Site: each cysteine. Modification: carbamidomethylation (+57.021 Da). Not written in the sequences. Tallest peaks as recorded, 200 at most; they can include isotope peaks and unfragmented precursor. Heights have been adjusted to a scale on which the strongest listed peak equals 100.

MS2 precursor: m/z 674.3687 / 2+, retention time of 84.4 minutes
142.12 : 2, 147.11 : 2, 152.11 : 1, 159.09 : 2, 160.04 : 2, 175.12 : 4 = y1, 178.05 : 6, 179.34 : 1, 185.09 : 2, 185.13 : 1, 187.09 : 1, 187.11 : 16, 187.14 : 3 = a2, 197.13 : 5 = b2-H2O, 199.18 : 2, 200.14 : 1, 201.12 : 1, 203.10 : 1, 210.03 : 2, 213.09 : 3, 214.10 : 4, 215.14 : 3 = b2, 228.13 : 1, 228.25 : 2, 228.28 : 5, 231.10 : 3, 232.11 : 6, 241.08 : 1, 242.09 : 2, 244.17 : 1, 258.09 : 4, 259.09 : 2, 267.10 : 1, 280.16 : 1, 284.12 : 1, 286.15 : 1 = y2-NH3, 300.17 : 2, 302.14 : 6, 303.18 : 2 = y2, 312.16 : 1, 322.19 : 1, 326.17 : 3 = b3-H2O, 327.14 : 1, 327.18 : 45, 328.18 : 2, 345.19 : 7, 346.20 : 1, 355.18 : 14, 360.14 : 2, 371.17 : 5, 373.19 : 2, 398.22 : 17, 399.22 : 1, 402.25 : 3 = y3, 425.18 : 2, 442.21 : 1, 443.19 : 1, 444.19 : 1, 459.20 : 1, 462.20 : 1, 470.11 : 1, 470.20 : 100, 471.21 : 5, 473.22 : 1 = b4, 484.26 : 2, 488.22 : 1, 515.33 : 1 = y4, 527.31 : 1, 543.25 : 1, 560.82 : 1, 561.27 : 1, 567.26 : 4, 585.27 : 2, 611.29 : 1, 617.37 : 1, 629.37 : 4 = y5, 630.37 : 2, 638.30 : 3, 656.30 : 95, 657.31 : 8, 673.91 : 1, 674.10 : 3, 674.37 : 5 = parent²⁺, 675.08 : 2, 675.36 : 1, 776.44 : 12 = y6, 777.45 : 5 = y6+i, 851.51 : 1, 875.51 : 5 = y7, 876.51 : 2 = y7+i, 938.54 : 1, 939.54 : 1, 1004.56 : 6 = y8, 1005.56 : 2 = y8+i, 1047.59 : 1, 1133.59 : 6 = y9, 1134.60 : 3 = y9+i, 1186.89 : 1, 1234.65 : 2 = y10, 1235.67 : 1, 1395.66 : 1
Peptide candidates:
#1 LTEEVFNIVQR (prob. 0.90)
Modifications: none
Calculated mass: 1346.7194 Da
Precursor error: +2.5 ppm
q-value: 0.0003
Neutral mass: 1346.723 Da
Order not fixed by the main ion series: none

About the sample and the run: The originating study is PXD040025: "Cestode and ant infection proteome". The sample derives from Temnothorax nylanderi. The digest was prepared with trypsin. Fragmentation: HCD; instrument: Q Exactive HF.